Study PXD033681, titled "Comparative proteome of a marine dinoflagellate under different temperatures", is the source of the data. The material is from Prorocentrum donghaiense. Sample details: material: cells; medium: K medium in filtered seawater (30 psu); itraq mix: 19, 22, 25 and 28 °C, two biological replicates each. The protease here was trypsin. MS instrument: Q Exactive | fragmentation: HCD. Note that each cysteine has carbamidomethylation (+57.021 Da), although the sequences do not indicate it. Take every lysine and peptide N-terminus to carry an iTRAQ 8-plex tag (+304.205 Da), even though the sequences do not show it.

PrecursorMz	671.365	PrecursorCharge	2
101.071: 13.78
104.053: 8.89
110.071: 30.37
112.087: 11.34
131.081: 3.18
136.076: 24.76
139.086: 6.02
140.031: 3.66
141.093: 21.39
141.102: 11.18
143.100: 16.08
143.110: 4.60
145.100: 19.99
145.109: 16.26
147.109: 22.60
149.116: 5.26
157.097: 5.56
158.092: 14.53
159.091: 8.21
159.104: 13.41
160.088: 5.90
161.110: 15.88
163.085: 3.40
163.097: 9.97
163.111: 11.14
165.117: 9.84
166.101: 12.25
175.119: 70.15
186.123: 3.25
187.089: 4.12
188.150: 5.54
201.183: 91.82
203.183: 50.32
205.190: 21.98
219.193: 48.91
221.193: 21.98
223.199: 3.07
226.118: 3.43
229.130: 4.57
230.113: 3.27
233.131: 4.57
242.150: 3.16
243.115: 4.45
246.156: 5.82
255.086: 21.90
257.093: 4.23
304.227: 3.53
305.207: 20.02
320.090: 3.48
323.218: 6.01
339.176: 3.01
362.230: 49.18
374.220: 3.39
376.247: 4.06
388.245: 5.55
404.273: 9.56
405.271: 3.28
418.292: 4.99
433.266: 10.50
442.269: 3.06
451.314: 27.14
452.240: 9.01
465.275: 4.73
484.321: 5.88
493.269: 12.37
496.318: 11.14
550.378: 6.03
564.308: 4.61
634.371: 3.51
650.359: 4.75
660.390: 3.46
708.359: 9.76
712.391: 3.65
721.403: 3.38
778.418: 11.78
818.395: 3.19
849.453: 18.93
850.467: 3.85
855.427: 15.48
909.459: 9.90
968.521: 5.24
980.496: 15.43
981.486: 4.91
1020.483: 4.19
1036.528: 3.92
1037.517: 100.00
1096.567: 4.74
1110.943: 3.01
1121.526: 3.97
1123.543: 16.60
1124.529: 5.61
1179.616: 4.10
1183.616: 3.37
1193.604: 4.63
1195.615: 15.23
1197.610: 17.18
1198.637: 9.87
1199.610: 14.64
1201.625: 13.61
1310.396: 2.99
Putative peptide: GMAGSFLQAR (confident)
Elemental formula: C51[13C]7H96N17[15N]O16S; Monoisotopic mass: 1340.7178 Da; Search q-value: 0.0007; From protein: Uncharacterized protein (PCOR1329_LOCUS41943, A0ABN9TSR4); Residues: 156-165; Observed mass: 1340.715 Da
Assignments: 101.071 [Imm-Q]; 104.053 [Imm-M]; 112.087 [Imm-R-NH3]; 158.092 [y1-NH3]; 175.119 [y1]; 229.130 [y2-NH3]; 246.156 [y2]; 362.230 [b1]; 374.220 [y3]; 465.275 [a2]; 493.269 [b2]; 564.308 [b3]; 634.371 [y5]; 708.359 [b5]; 721.403 [y6]; 778.418 [y7]; 849.453 [y8]; 855.427 [b6]; 968.521 [b7]; 980.496 [y9]; 1096.567 [b8]